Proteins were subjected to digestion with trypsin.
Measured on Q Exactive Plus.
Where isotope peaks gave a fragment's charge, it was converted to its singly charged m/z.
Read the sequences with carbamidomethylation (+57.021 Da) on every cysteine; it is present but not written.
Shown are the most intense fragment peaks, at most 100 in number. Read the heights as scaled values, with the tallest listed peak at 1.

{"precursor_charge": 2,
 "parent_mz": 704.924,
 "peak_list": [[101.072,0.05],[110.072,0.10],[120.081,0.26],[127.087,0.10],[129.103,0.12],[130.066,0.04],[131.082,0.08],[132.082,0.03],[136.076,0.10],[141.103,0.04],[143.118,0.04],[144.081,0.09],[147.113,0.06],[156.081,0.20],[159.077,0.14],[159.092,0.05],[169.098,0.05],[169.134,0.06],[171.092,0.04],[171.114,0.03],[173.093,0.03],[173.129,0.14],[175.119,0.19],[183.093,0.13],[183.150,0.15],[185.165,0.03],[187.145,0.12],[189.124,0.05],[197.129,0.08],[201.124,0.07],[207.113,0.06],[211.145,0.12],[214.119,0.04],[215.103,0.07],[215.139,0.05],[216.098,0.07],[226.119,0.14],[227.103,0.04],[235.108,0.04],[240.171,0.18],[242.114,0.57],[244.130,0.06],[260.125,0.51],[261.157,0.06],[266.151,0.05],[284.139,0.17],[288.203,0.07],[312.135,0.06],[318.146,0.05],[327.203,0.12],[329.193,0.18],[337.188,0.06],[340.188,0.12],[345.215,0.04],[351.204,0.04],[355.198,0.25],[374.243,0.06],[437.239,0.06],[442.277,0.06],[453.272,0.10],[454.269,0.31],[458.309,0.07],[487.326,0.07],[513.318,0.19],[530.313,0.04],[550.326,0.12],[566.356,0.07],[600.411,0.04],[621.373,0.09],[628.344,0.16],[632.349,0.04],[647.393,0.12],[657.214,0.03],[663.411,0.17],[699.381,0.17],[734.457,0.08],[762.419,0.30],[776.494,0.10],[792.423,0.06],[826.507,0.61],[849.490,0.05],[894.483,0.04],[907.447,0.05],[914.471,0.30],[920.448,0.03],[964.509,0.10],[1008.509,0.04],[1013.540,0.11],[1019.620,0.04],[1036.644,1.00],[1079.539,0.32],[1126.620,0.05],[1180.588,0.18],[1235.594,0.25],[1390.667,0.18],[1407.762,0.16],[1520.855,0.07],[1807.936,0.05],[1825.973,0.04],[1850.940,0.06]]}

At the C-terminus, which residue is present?
K (lysine).

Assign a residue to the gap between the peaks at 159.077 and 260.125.
With a residue mass of 101.048, threonine (T) matches the gap of 101.048.

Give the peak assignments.
* 147.113 = y(1) +K
* 261.157 = y(2) +N
* 374.243 = y(3) +L
* 487.326 = y(4) +I
* 600.411 = y(5) +I
* 826.507 = y(7) +PE
* 1036.644 = y(9) +PL
* 159.077 = b(2) +SA
* 260.125 = b(3) +T
* 129.103 = y(1)-H2O
* 244.130 = y(2)-NH3
* 1019.620 = y(9)-NH3
* 242.114 = b(3)-H2O
* 355.198 = b(4)-H2O
* 131.082 = a(2)
* 340.188 = internal LPE
* 437.239 = internal PLPE
* 453.272 = internal LPEI
* 550.326 = internal PLPEI
* 566.356 = internal PEIIL
* 663.411 = internal PLPEII

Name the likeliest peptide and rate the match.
{"SATLPLPEIILNK": "high, 99%"}

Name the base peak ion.
The ion y(9) accounts for m/z 1036.644: the last 9 residues (PLPEIILNK), charge 1+.

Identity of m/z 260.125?
The peak at m/z 260.125 is the ion b(3), which here means the first 3 residues (SAT), charge 1+.

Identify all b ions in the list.
b2 and b3.

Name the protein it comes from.
Inosine/xanthosine triphosphatase (WP5S18C02_07810, A0A6S5K3G1), residues 101 to 113 (shared; other genes: 1).